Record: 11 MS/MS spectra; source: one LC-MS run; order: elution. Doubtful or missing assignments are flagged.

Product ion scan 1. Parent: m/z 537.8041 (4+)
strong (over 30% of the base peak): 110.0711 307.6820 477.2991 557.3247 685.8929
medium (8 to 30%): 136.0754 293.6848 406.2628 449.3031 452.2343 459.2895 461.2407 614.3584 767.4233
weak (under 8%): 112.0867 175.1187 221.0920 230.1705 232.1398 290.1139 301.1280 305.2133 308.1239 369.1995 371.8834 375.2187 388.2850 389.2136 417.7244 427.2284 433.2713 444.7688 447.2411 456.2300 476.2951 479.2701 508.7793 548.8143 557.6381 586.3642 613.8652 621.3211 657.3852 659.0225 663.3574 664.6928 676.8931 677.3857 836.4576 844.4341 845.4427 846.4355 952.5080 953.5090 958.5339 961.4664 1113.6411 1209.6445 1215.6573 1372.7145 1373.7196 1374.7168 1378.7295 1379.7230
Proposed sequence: [TMTpro]-TAHYGSLPQK[TMTpro]SHGR at M+1 (99%)
Explained intensity: 82%
Fragment ions: imm H = 110.0711, imm R-NH3 = 112.0867, imm Y = 136.0754, y1 = 175.1187, int(YG) = 221.0920, y2 = 232.1398, int(YGS-H2O) = 290.1139, int(HY) = 301.1280, cleaved tag = 305.2133, b3(2+) = 307.6820, int(YGS) = 308.1239, y3 = 369.1995, y7(3+) = 371.8834, b4(2+) = 389.2136, b1 = 406.2628, b5(2+) = 417.7244, y5(2+) = 444.7688, a2 = 449.3031, b6-H2O(2+) = 452.2343, y4 = 456.2300, b2-H2O = 459.2895, b6(2+) = 461.2407, b2 = 477.2991, b7-H2O(2+) = 508.7793, y7-NH3(2+) = 548.8143, y7(2+) = 557.3247, y12(3+) = 557.6381, a3 = 586.3642, y8(2+) = 613.8652, b3 = 614.3584, y9(2+) = 657.3852, y10-H2O(2+) = 676.8931, y10-NH3(2+) = 677.3857, y10(2+) = 685.8929, y11(2+) = 767.4233, b12(2+) = 958.5339, y7 = 1113.6411

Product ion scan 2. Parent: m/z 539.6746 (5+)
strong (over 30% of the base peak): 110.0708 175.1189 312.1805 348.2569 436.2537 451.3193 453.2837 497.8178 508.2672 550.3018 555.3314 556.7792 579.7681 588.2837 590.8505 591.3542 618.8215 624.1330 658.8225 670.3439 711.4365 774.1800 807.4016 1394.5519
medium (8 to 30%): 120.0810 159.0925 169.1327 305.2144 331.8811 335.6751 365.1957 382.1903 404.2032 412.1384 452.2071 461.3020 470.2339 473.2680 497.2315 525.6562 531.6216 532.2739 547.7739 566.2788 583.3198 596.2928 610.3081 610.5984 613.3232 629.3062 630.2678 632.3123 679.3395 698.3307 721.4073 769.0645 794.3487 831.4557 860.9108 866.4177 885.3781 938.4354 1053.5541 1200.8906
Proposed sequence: [TMTpro]-MNELN[Deamidated]HC[Carbamidomethyl]IVARIMHGGMIHR (85%)
Explained intensity: 29%
Fragment ions: imm H = 110.0708, y1 = 175.1189, cleaved tag = 305.2144, y2 = 312.1805, y6(2+) = 335.6751, int(IMH) = 382.1903, y7(2+) = 404.2032, b1 = 436.2537, b2 = 550.3018, y5-NH3 = 596.2928, y5 = 613.3232, y6 = 670.3439, b3 = 679.3395, y7 = 807.4016, y8 = 938.4354

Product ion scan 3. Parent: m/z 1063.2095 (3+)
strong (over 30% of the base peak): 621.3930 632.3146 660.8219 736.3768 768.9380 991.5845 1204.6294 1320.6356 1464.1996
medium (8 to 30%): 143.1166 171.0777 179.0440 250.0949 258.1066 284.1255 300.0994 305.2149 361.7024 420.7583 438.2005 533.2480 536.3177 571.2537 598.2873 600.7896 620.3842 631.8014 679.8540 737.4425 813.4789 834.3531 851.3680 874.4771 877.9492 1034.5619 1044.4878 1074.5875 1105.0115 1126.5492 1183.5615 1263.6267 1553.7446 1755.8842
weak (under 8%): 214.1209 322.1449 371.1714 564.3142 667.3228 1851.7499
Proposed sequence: [TMTpro]-MGATGPMGQQGIP[Oxidation]GIP[Oxidation]GPP[Oxidation]GPMGQP[Oxidation]GK[TMTpro] (35%)
Fragment ions: cleaved tag = 305.2149, int(P[Oxidation]GPP[Oxidation]G) = 438.2005, a3 = 536.3177, b3 = 564.3142, y3 = 621.3930, y11(2+) = 679.8540, y12(2+) = 736.3768, y15(2+) = 877.9492, y7 = 1034.5619, y9 = 1204.6294, b10 = 1263.6267, b11 = 1320.6356

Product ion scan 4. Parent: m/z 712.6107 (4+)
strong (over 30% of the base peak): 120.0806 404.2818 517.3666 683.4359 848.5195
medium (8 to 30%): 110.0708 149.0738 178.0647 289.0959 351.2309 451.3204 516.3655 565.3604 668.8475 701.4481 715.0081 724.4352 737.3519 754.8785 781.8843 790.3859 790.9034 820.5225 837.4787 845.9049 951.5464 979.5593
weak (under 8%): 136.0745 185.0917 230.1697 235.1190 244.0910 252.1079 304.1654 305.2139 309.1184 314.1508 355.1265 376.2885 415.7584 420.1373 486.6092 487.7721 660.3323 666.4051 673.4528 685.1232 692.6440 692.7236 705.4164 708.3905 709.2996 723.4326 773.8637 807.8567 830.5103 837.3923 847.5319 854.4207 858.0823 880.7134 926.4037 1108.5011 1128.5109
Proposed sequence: [TMTpro]-VIPSFMC[Carbamidomethyl]QAGDFTNHNGTGGK[TMTpro] at M+1 (99%)
Explained intensity: 74%
Fragment ions: imm H = 110.0708, imm F = 120.0806, int(PS) = 185.0917, int(AGD) = 244.0910, int(NH) = 252.1079, int(C[Carbamidomethyl]Q) = 289.0959, cleaved tag = 305.2139, a1 = 376.2885, b1 = 404.2818, int(MC[Carbamidomethyl]Q) = 420.1373, y1 = 451.3204, y7(2+) = 487.7721, b2 = 517.3666, y3 = 565.3604, y10-NH3(2+) = 660.3323, y4 = 666.4051, y10(2+) = 668.8475, a4 = 673.4528, b4-H2O = 683.4359, b4 = 701.4481, y5-H2O = 705.4164, y5 = 723.4326, y5+i = 724.4352, y12(2+) = 754.8785, y13-NH3(2+) = 781.8843, y13(2+) = 790.3859, a5 = 820.5225, b5-H2O = 830.5103, y6 = 837.4787, y14-NH3(2+) = 845.9049, b5 = 848.5195, y14(2+) = 854.4207, b6 = 979.5593, y18-NH3(2+) = 1108.5011

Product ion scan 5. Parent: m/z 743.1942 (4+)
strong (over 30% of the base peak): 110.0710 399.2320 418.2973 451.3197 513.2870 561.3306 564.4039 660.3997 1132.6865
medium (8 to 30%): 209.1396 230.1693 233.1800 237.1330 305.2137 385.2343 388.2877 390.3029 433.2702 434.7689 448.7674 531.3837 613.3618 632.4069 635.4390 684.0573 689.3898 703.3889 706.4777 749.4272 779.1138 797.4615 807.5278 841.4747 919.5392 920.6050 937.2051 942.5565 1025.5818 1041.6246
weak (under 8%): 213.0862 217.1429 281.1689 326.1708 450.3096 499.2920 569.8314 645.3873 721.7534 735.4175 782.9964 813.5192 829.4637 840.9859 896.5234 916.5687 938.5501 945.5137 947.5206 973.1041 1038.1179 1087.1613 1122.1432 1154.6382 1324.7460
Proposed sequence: [TMTpro]-QQVHVELD[Dehydrated]VAK[TMTpro]PDLTAALK[TMTpro] (85%)
Explained intensity: 74%
Fragment ions: imm H = 110.0710, int(VH-CO) = 209.1396, int(PD) = 213.0862, int(VH) = 237.1330, cleaved tag = 305.2137, int(PDL) = 326.1708, b4(2+) = 399.2320, b1 = 433.2702, b5(2+) = 448.7674, y1 = 451.3197, b6(2+) = 513.2870, b2 = 561.3306, y2 = 564.4039, b7(2+) = 569.8314, b11(3+) = 613.3618, a3 = 632.4069, y3 = 635.4390, int(K[TMTpro]PD) = 645.3873, b3 = 660.3997, b13(3+) = 684.0573, b10(2+) = 703.3889, y4 = 706.4777, b14(3+) = 721.7534, b16(3+) = 779.1138, y9(2+) = 782.9964, b4 = 797.4615, y5 = 807.5278, b5 = 896.5234, y12(2+) = 916.5687, b11(2+) = 919.5392, y6 = 920.6050, y13(2+) = 973.1041, b6 = 1025.5818, y15(2+) = 1087.1613, y8 = 1132.6865

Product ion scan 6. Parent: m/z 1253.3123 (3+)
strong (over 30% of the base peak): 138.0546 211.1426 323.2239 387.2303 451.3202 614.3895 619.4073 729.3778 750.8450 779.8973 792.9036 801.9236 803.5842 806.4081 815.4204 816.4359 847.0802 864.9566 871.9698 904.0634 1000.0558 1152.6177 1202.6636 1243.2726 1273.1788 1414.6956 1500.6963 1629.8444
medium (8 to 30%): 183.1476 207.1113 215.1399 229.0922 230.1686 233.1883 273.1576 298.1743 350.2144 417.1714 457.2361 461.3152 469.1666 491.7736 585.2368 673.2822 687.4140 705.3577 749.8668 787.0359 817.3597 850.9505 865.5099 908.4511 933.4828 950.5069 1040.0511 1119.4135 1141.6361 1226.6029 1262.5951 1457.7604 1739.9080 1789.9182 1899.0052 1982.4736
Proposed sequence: [TMTpro]-RPEFFTFGGNTAVLTPLSPSASENC[Carbamidomethyl]SAYK[TMTpro] at M+1 (90%)
Explained intensity: 31%
Fragment ions: int(GGN) = 229.0922, int(PLS) = 298.1743, y1 = 451.3202, b1 = 461.3152, y2 = 614.3895, b3 = 687.4140, b10(2+) = 729.3778, y11-NH3(2+) = 750.8450, b11(2+) = 779.8973, b12-H2O(2+) = 806.4081, b12(2+) = 815.4204, b13(2+) = 864.9566, y8 = 1262.5951, b10 = 1457.7604, y11-NH3 = 1500.6963, b12 = 1629.8444

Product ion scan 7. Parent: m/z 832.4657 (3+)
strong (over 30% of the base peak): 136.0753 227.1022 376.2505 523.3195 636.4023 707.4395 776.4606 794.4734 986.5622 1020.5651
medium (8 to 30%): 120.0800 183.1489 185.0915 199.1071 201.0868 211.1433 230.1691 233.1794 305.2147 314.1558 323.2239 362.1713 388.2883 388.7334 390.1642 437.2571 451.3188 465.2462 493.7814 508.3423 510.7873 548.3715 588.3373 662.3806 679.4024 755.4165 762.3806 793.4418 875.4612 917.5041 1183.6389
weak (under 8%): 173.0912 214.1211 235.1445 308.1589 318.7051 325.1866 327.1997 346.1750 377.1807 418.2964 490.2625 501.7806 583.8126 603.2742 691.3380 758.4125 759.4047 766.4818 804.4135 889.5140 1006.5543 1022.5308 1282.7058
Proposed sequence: not identified

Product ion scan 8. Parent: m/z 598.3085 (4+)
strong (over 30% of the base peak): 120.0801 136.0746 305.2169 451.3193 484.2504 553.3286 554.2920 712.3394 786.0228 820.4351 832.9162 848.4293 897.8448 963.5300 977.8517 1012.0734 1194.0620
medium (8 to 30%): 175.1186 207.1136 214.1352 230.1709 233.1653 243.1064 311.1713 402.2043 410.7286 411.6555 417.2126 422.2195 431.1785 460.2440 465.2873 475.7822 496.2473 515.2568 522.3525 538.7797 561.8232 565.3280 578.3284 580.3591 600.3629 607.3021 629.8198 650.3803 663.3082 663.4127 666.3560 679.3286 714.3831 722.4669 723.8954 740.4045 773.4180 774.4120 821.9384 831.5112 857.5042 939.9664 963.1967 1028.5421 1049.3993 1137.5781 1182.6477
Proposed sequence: [TMTpro]-FTYGFQNIVDAYGIGTYR at M+1 (35%)
Fragment ions: imm F = 120.0801, imm Y = 136.0746, y1 = 175.1186, y4 = 496.2473, b2 = 553.3286, y6 = 666.3560, b4 = 773.4180

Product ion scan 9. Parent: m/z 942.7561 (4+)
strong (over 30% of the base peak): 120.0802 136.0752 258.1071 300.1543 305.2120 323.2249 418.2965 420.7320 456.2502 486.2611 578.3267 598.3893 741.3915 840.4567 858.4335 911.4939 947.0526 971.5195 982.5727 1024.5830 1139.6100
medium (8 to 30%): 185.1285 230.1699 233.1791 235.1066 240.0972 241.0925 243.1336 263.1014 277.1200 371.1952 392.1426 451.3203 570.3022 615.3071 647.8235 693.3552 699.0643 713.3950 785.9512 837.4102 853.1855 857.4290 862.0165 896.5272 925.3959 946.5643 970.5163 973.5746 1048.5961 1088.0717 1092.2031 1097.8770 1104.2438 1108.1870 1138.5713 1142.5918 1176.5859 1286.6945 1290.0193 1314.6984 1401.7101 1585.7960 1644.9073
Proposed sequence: no peptide assigned

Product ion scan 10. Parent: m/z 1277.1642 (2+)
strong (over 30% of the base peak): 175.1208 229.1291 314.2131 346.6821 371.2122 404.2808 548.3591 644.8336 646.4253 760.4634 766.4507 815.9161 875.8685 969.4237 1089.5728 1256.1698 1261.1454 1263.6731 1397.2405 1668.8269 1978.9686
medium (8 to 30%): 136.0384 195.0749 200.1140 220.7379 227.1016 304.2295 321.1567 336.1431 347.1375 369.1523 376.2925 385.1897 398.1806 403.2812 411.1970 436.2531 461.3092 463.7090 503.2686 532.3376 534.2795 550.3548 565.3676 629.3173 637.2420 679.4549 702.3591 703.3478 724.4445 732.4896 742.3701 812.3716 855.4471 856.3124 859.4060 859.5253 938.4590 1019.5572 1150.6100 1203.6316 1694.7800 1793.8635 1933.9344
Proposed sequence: [TMTpro]-VQR[Deamidated]AVC[Carbamidomethyl]MLSNTTAIAEAWAR (90%)
Explained intensity: 31%
Fragment ions: y1 = 175.1208, y2-NH3 = 229.1291, a1 = 376.2925, b1 = 404.2808, y4 = 503.2686, b2 = 532.3376, y13(2+) = 702.3591, y6 = 703.3478, b4 = 760.4634, b5 = 859.5253, b6 = 1019.5572, y10 = 1089.5728, b7 = 1150.6100, y11 = 1203.6316, b8 = 1263.6731, y15 = 1694.7800, y16 = 1793.8635

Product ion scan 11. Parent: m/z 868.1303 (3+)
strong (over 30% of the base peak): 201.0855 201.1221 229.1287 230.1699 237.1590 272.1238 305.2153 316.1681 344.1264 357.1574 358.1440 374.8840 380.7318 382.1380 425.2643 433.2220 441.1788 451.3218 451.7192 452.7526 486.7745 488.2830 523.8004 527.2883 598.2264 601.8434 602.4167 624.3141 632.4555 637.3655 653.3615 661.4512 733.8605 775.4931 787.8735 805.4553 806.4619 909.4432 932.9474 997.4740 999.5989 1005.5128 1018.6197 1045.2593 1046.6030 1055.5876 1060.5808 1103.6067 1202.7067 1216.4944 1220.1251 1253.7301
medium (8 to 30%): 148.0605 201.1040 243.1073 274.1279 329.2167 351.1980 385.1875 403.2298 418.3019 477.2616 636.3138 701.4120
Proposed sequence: [TMTpro]-MAIQGFHLIDADRIYQ[Deamidated]HLR (40%)
Fragment ions: cleaved tag = 305.2153, y3 = 425.2643, b8(2+) = 601.8434, b5 = 805.4553

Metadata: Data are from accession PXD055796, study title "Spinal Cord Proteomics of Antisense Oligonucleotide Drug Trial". The sample was obtained from Homo sapiens. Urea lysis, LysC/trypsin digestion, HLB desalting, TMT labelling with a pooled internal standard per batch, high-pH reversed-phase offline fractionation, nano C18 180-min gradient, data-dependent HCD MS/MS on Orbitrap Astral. Recorded for this sample: run type: fraction series; material: spinal cord tissue; extract: high-pH reversed-phase peptide fraction; fraction: 23. Peptides were produced with trypsin as the protease. Fragment spectra were generated by HCD and measured on Orbitrap Astral.